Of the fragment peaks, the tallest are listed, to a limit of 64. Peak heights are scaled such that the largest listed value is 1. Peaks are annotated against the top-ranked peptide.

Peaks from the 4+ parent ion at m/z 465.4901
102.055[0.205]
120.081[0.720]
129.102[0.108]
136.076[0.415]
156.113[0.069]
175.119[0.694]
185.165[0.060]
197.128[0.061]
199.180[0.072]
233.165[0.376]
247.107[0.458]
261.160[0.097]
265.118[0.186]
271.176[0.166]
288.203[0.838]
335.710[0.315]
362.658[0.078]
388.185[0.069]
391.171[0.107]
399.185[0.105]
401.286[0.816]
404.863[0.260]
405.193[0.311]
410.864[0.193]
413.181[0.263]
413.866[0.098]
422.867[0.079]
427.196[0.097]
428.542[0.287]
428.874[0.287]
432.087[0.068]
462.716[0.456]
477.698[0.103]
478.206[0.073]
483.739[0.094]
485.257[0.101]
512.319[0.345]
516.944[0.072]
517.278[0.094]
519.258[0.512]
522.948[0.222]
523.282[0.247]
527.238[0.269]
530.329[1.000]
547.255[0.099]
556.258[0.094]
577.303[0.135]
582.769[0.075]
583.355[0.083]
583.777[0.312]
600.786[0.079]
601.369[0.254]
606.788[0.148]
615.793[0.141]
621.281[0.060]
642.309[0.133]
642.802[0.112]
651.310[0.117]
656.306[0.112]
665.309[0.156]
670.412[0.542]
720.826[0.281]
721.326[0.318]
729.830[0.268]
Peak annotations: no assignments
Shortlist: unassigned

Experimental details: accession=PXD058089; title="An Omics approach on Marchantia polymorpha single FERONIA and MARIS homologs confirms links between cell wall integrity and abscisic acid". The sample was obtained from Marchantia polymorpha. Sample details: run type: fraction series; material: thallus with rhizoids; pooled conditions: Tak-1, Tak-2, Mpfer-1, Mpmri-1; extract: strong cation exchange fractionation; fraction: SCX fraction 8. The digest was prepared with trypsin. Acquisition details: instrument Q Exactive Plus, fragmentation HCD.